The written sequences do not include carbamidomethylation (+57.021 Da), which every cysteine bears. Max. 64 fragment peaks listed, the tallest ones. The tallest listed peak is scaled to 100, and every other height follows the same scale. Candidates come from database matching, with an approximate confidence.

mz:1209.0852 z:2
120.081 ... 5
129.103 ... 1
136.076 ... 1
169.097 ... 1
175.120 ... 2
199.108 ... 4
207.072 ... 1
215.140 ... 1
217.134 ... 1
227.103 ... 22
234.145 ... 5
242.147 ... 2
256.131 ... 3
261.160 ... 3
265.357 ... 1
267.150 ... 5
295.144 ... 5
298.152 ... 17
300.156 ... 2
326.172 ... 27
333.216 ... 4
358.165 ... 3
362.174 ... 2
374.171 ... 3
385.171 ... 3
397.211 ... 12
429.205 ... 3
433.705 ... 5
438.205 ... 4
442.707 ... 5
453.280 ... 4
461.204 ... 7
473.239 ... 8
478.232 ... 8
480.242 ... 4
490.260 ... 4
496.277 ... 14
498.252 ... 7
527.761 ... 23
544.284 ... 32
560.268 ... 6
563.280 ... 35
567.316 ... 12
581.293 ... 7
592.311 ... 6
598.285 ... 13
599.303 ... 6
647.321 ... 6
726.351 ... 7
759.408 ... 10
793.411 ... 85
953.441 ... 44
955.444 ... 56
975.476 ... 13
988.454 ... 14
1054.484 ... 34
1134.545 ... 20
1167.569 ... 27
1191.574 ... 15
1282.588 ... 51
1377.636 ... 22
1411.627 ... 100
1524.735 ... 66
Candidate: FFPEVATTIEDLTCPEAYVSK - firm, 99%
Chemical formula: C110H165N23O36S; Monoisotopic mass: 2416.1508 Da; Precursor error: +2.1 ppm; Explained intensity: 61%; Bonds covered: 12 of 20; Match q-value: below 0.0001; Protein match: TBC domain containing protein (BN1205_067610, B9PMQ2); Protein's organism: Toxoplasma gondii; Observed mass: 2416.156 Da; Order not shown by the fragments: P3-T8, P15-E16, S20-K21
Marked peaks: y12 (1411.627), y7 (793.411), y13 (1524.735), y11 (1282.588), y8 (953.441), y9 (1054.484), internal PEV (326.172), y10 (1167.569), internal PE (227.103), y4 (496.277), internal PEVA (397.211), y5 (567.316), internal FPEV (473.239), internal PEAY (461.204), internal PEAYV (560.268), internal PEVATT (599.303), a2 (267.150), b2 (295.144), Imm-F (120.081), y2 (234.145), y3 (333.216), internal PE-CO (199.108), internal FPE (374.171), internal EVA (300.156), internal TI (215.140), Imm-Y (136.076), y1-H2O (129.103)

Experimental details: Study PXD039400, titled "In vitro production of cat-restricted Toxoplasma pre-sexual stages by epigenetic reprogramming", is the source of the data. The study covers Homo sapiens and Toxoplasma gondii RH. Sample details: strain: RH AP2XII-1 mAID / AP2XI-2 mAID; material: infected human foreskin fibroblast cells; genotype: AP2XII-1 and AP2XI-2 conditional double knockdown (auxin-inducible degron); treatment: indole-3-acetic acid (AP2 depletion); time: 48 h; medium: DMEM with 10% fetal bovine serum. Digest: trypsin. Instrument of acquisition: Q Exactive HF.